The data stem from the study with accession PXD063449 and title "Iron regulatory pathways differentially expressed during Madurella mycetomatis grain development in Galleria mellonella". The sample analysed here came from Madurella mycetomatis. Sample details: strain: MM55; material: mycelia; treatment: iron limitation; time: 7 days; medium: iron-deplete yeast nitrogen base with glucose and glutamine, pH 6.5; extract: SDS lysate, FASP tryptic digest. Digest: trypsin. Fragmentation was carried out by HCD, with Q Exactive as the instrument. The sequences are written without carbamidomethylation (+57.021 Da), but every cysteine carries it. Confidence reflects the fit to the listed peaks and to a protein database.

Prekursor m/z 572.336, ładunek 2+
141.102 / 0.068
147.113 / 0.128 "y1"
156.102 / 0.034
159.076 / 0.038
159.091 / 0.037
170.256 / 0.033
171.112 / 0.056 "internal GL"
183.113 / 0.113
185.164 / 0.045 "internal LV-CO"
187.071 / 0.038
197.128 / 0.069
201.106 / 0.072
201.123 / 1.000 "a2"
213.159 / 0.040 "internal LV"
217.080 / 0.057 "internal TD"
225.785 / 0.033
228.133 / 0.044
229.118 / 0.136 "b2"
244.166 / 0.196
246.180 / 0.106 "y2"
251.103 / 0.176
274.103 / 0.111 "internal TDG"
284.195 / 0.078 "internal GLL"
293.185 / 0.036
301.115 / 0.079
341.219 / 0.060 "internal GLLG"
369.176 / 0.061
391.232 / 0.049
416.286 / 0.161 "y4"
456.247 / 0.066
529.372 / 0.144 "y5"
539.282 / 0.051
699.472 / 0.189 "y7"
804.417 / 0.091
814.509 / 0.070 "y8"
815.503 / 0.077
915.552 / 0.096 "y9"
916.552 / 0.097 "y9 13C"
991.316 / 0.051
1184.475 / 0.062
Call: DLTDGLLGLVK (99%)
Modified residues: none
Elemental formula: C51H90N12O17
Calculated monoisotopic mass: 1142.6547 Da
Explained intensity: 62%
Bond coverage: 7 of 10
Measured neutral mass: 1142.657 Da
Residues the ladder does not order: D1-L2, G5-L6, G8-L9